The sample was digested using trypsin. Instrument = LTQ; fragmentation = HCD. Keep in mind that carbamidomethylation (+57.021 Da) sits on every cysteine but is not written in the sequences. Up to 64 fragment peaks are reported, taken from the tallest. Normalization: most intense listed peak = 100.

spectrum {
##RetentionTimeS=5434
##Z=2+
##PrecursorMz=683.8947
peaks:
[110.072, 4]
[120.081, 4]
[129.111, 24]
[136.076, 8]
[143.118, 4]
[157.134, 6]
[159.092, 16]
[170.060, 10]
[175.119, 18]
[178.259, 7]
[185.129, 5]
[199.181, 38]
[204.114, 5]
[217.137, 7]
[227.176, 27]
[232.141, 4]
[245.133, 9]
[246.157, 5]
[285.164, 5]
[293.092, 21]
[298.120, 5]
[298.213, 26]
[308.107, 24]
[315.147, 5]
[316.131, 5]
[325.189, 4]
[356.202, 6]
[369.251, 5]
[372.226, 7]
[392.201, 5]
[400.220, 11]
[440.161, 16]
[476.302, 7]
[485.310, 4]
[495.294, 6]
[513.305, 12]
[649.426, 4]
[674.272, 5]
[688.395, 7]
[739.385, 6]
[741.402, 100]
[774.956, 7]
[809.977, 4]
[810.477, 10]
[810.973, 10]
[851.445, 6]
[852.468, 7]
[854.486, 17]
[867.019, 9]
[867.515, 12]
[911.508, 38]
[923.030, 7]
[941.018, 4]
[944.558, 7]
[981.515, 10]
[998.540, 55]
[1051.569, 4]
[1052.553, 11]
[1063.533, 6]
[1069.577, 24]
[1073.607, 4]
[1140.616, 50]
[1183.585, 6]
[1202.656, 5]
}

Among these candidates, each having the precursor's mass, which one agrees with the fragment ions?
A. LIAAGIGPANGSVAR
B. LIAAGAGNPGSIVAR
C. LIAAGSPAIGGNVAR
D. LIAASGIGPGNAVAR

D. Looking at matched b and y ions, we get 8 for A, 8 for B, 10 for C and 12 for D.

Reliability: 0.99
Peak assignments: int IA-CO 157.134, y1 175.119, int IA 185.129, a2 199.181, b2 227.176, y2 246.157, b3 298.213, int GIGP 325.189, b4 369.251, a6 485.310, b6-H2O 495.294, b6 513.305, y8 741.402, y9 854.486, y10 911.508, y11-NH3 981.515, y11 998.540, y12-H2O 1051.569, y12-NH3 1052.553, y12 1069.577, y13 1140.616